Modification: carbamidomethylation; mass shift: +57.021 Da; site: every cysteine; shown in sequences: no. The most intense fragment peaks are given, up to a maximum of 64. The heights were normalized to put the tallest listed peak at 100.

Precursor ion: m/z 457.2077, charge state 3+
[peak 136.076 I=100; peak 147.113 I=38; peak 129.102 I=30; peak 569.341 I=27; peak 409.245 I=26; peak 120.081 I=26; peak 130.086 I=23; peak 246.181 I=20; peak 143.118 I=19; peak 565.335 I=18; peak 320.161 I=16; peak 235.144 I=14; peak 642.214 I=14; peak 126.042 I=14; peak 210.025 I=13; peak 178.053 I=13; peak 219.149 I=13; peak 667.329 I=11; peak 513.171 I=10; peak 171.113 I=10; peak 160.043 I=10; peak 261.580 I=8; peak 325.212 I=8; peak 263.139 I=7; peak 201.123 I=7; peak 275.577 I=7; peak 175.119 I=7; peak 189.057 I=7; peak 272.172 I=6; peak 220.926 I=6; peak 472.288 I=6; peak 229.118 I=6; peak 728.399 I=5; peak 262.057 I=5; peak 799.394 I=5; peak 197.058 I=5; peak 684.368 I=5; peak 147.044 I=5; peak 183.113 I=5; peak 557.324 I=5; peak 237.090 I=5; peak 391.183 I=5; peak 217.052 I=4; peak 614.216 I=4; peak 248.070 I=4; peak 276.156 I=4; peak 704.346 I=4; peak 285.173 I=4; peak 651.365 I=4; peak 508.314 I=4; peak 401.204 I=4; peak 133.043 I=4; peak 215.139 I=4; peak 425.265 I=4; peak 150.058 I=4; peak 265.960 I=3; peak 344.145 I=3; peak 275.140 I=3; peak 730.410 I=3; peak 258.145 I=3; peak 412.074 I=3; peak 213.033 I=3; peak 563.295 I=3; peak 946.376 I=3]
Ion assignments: y1 at 147.11 | y2 at 246.18 | y3 at 409.25 | y4 at 508.31 | y5 at 565.34 | y6 at 728.40 | b2 at 248.07 | b6 at 642.21 | y1-H2O at 129.10 | y1-NH3 at 130.09 | a6 at 614.22 | YGV internal at 320.16 | imm(C(cam)) at 133.04 | imm(Y) at 136.08
Proposed sequence: SCAVAEYGVYVK, carrying an aluminium ion in place of three protons (+23.958 Da) at an undetermined site
Match confidence: strong
Other possibilities: -
Precursor neutral mass: 1368.601 Da

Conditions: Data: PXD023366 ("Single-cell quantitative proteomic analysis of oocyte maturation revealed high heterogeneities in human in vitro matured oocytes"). The sample material stems from Homo sapiens. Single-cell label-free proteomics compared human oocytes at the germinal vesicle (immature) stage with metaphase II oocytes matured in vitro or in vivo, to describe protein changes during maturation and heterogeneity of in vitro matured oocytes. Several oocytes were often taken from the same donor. Sample conditions: material: oocyte (single cell); time: metaphase II; treatment: in vivo maturation. Enzyme: trypsin. For these measurements the instrument was Q Exactive HF and fragmentation was done by HCD.